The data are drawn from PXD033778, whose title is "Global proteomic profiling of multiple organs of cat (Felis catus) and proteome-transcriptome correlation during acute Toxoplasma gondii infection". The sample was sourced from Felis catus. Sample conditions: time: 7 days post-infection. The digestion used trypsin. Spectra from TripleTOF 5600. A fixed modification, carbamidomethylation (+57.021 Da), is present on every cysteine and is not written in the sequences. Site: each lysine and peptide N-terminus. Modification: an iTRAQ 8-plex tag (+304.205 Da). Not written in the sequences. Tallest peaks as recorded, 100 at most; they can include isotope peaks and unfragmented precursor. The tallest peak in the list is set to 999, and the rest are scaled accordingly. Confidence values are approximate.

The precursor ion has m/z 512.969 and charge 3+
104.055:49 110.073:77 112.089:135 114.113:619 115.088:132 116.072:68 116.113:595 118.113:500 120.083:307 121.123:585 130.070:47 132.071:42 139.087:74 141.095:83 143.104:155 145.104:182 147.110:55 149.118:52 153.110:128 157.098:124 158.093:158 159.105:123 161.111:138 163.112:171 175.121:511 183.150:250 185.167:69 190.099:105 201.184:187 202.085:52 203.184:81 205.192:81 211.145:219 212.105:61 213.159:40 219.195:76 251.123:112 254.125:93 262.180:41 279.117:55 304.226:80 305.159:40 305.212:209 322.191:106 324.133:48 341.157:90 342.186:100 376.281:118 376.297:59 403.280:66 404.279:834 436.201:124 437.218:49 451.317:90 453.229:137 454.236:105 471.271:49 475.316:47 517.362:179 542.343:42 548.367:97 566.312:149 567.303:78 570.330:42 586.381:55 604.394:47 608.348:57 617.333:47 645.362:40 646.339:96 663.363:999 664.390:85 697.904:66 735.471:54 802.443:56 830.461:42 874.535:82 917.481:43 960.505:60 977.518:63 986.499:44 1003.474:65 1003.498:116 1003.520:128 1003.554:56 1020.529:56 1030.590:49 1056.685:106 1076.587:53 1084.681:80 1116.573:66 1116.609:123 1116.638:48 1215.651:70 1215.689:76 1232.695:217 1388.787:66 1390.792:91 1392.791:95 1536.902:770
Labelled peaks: y(1)+ = 175.121, y(2)+ = 322.191, y(3)+ = 453.229, y(4)+ = 566.312, y(5)+ = 663.363, y(8)+ = 1020.529, b(1)+ = 404.279, b(2)+ = 517.362, b(3)+ = 604.394, b(5)+ = 874.535, b(7)+ = 1084.681, y(1)-NH3+ = 158.093, y(2)-NH3+ = 305.159, y(3)-NH3+ = 436.201, y(5)-NH3+ = 646.339, y(6)-NH3+ = 802.443, y(8)-NH3+ = 1003.520, y(9)-NH3+ = 1116.609, b(3)-H2O+ = 586.381, a(1)+ = 376.281, a(7)+ = 1056.685, precursor+ = 1536.902, internal-PIM = 342.186, imm(M) = 104.055, intact tag = 305.212, reporter = 114.113, reporter = 116.113, reporter = 118.113
Candidate: VLSNRPIMFR
Probability correct: 99%
PTMs: only the fixed ones
Molecular formula: C62[13C]7H117N20[15N]O16S
Organism: Felis catus